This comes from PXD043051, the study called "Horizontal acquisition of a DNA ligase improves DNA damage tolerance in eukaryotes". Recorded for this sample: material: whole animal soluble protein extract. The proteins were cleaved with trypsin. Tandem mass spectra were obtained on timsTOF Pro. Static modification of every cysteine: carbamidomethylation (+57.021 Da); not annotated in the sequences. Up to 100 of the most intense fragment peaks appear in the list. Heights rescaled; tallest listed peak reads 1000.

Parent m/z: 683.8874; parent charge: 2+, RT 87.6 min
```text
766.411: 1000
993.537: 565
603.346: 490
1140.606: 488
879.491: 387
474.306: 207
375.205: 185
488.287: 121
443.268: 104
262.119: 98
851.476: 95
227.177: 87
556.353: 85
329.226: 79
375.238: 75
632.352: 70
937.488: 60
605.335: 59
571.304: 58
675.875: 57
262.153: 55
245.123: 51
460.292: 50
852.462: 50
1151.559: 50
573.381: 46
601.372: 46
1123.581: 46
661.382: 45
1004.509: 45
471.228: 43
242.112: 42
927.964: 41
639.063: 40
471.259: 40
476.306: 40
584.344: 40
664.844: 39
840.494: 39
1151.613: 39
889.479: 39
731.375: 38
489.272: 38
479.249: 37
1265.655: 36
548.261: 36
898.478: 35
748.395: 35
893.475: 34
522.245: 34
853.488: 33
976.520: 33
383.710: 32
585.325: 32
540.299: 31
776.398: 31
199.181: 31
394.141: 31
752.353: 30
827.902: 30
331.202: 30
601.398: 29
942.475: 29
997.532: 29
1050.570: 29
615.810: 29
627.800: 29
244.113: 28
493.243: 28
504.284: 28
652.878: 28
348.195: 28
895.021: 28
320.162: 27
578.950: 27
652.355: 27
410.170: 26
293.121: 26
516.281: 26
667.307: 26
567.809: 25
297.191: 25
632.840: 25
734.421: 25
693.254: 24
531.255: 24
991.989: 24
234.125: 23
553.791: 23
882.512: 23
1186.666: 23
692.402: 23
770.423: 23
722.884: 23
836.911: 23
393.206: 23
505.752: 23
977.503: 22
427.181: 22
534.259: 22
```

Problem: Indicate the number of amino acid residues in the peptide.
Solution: Number of residues: 11.

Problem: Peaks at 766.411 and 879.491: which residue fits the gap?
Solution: Subtraction gives 113.080, which matches the residue mass of leucine or isoleucine (L/I) (113.084).

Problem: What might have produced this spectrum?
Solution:
#1 LLFNLYEVISR | almost certain, 99%

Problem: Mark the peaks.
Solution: 199.18 a2, 227.18 b2, 234.13 int(FN-CO), 245.12 y2-NH3, 262.12 int(FN), 262.15 y2, 375.21 int(LFN), 375.24 y3, 383.71 y6++, 460.29 a4, 471.26 b4-NH3, 474.31 y4, 488.29 b4, 573.38 a5, 584.34 b5-NH3, 601.37 b5, 603.35 y5, 748.40 y6-H2O, 766.41 y6, 879.49 y7, 893.48 b7, 976.52 y8-NH3, 993.54 y8, 1123.58 y9-NH3, 1140.61 y9

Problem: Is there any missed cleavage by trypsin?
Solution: Missed sites: 0.

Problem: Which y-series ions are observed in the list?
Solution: y2, y3, y4, y5, y6, y7, y8 and y9.

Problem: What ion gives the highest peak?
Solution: The identity of the m/z 766.411 peak is y6: the last 6 residues (YEVISR), charge 1+.